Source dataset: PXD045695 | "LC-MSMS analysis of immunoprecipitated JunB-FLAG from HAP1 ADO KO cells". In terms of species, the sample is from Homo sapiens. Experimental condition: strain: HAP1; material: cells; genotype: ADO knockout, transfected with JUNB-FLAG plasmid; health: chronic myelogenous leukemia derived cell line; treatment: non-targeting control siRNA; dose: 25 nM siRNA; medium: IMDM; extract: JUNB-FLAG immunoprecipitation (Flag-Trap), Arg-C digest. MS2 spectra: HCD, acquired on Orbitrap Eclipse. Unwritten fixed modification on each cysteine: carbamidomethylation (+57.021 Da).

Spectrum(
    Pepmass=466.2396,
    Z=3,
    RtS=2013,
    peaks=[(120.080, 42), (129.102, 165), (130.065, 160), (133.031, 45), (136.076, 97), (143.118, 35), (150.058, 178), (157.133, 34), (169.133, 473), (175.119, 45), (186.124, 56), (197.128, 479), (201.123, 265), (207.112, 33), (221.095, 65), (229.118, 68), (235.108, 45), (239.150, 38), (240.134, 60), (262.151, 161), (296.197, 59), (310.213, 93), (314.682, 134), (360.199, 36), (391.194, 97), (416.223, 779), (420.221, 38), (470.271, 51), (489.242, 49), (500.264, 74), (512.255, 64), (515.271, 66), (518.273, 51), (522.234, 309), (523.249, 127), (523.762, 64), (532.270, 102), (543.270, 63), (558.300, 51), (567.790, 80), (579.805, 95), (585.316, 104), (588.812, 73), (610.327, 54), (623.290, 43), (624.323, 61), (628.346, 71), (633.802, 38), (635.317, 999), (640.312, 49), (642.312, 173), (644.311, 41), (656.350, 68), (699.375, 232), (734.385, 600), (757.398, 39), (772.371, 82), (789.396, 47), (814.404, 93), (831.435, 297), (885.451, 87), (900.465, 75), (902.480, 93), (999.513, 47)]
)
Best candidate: IAREWTQKYAM 45%; alternatively LAREWTQKYAM 45%
Measured neutral mass: 1395.697 Da
What each peak is (best match):
136.076: Imm-Y
150.058: y1
157.133: a2
221.095: y2
470.271: b4
512.255: y4
579.805: b9-H2O++
588.812: b9++
623.290: y5-NH3
624.323: b10++
633.802: y10-NH3++
640.312: y5
642.312: y10++
656.350: b5
757.398: b6
885.451: b7